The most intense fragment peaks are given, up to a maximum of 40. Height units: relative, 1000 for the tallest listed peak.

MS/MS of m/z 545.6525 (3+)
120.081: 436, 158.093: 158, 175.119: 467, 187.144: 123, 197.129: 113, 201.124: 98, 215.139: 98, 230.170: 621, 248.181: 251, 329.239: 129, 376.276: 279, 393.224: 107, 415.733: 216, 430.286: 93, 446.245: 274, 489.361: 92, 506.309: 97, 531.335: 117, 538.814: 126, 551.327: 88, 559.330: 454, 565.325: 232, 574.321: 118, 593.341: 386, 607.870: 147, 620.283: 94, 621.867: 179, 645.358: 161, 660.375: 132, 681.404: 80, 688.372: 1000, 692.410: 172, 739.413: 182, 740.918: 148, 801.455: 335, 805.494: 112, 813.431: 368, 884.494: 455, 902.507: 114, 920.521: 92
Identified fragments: y1 +R at 175.119, y3 +FA at 393.224, y4 +L at 506.309, y5 +S at 593.341, y6 +V at 692.410, y7 +L at 805.494, y8 +D at 920.521, y9^2 +R at 538.814, b1 +(+229.16)-V at 329.239, b2 +T at 430.286, b3 +E at 559.330, b5^2 +RD at 415.733, b8^2 +LVS at 565.325, b9^2 +L at 621.867, y1-NH3 at 158.093, y8-H2O at 902.507, b5-NH3 at 813.431, a3 at 531.335, internal SL at 201.124, imm F at 120.081, whole tag at 230.170
First choice: (+229.16)-VTERDLVSLFAR (99%)
PTMs: a TMT 6/10/11-plex tag on the N-terminus
Molecular formula: C70[13C]4H124N19[15N]O21
Calculated monoisotopic mass: 1633.9354 Da
Error: +0.1 ppm
Matched intensity: 53%
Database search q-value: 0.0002
Source protein: RNA-binding protein 41 (RBM41, Q96IZ5)
Protein positions: 320-331
Precursor neutral mass: 1633.936 Da
Stretches of unproven order: F10-A11

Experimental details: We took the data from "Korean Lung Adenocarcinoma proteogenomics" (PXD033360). The sample is from Homo sapiens. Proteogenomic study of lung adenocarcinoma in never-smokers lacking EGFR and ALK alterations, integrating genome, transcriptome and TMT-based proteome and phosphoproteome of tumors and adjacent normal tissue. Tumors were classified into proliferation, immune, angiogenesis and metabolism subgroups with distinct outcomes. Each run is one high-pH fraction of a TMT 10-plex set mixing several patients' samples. Conditions of this sample: material: lung tissue; clinical group: never-smoker lung adenocarcinoma without EGFR or ALK alteration; extract: tryptic peptides, high-pH reversed-phase fraction, global proteome; fraction: 13. The protein sample was treated with trypsin for digestion. Peptides were fragmented with HCD and the spectra were recorded on Q Exactive.